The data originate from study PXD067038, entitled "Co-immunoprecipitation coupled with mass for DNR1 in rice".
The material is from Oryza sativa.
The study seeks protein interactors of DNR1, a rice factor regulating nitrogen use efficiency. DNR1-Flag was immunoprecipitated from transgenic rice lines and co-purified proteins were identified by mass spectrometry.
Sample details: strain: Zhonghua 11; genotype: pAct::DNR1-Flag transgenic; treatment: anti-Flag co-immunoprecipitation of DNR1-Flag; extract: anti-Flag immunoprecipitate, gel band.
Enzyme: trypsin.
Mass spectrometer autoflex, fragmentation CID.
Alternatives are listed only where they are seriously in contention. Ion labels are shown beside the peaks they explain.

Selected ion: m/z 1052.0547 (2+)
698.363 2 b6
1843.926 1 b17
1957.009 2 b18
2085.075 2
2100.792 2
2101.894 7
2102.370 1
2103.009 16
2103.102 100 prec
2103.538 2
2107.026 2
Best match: (cam)-VGYIAHPNEADGLHAQLLK (20%); VGYIAH(cam)PNEADGLHAQLLK (15%)
Same sequence; the site is what is uncertain.